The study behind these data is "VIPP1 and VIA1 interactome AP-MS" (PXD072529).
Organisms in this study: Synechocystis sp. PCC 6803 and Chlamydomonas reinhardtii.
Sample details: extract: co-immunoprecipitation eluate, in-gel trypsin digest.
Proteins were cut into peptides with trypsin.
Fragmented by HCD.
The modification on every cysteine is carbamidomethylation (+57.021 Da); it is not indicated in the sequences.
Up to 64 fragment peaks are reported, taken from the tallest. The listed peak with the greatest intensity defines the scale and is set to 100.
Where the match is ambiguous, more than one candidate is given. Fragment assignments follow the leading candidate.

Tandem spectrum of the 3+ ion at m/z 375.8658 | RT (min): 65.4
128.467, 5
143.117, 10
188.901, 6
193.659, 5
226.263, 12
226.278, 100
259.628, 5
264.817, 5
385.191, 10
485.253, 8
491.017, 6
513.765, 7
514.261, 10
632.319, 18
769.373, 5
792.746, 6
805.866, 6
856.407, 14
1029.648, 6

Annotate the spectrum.
y3 = 485.25 | y4 = 632.32 | y5 = 769.37 | y5(2+) = 385.19 | y6 = 856.41 | y8(2+) = 513.77

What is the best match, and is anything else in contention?
- VGLSHFFYR (high, 99%)

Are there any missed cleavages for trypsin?
Missed sites: 0.